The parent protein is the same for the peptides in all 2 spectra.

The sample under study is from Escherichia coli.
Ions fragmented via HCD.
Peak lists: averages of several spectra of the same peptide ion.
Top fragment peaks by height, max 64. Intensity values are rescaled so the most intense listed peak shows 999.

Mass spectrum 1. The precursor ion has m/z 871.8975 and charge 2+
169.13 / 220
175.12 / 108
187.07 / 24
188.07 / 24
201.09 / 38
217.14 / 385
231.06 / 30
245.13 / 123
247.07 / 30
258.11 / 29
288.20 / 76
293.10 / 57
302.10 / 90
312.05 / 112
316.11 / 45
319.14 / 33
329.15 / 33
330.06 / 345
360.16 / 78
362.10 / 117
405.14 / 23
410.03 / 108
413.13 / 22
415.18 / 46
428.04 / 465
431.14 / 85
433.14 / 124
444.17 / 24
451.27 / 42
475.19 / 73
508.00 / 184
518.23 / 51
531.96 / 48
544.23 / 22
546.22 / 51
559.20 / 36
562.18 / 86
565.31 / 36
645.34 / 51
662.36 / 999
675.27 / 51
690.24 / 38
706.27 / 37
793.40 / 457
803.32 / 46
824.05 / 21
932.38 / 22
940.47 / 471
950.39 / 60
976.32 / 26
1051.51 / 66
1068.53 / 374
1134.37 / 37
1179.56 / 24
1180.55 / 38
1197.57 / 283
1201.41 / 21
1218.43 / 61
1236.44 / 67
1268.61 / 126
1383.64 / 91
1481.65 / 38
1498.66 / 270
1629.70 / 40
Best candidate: IMDDAEQFMPNYLR
Confidence in the match: 0.99
Competing matches: none in contention
Fragment annotation:
175.12	y1
187.07	DA internal
201.09	AE internal
217.14	a2
231.06	DD internal
245.13	b2
247.07	MD internal
258.11	EQ internal
288.20	y2
302.10	DDA internal
316.11	DAE internal
329.15	AEQ internal
360.16	b3
362.10	MDD internal
431.14	DDAE internal
433.14	MDDA internal
444.17	DAEQ internal
451.27	y3
475.19	b4
518.23	a5
546.22	b5
565.31	y4
645.34	y5-NH3
662.36	y5
675.27	b6
793.40	y6
803.32	b7
932.38	b8-H2O
940.47	y7
950.39	b8
1051.51	y8-NH3
1068.53	y8
1179.56	y9-H2O
1180.55	y9-NH3
1197.57	y9
1268.61	y10
1383.64	y11
1481.65	y12-NH3
1498.66	y12
1629.70	y13

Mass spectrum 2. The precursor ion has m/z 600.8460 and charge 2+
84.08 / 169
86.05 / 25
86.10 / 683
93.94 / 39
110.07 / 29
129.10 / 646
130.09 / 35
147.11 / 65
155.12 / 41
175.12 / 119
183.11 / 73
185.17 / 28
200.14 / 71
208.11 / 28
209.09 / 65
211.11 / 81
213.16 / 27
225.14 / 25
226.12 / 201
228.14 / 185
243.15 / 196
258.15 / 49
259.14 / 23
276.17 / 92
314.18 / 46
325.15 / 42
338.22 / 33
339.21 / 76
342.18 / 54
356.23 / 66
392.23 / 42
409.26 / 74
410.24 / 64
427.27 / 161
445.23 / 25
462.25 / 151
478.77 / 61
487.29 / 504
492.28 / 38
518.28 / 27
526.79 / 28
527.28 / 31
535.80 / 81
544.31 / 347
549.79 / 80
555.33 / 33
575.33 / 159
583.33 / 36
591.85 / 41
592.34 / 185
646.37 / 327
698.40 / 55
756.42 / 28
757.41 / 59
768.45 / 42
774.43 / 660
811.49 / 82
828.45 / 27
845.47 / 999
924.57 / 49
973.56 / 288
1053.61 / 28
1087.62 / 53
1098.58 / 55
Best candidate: INKAQALWTR
Confidence in the match: 0.99
Competing matches: none in contention
Fragment annotation:
84.08	imm. K-NH3
86.10	imm. L/I
175.12	y1
200.14	a2
211.11	b2-NH3
228.14	b2
243.15	NK internal
259.14	y2-NH3
276.17	y2
314.18	NKA internal
338.22	b3-H2O
339.21	b3-NH3
356.23	b3
409.26	b4-H2O
410.24	b4-NH3
427.27	b4
445.23	y3-NH3
462.25	y3
478.77	y8-NH3^2
487.29	y8^2
535.80	y9-NH3^2
544.31	y9^2
555.33	b5
575.33	y4
591.85	p-H2O^2
592.34	p-NH3^2
646.37	y5
756.42	y6-H2O
757.41	y6-NH3
774.43	y6
828.45	y7-NH3
845.47	y7
973.56	y8
1087.62	y9

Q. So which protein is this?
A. Chaperone protein HtpG (htpG, P0A6Z3).

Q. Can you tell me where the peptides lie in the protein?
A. INKAQALWTR (227-236), IMDDAEQFMPNYLR (306-319).

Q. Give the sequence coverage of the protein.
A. Covered residues: 24/624 (4%).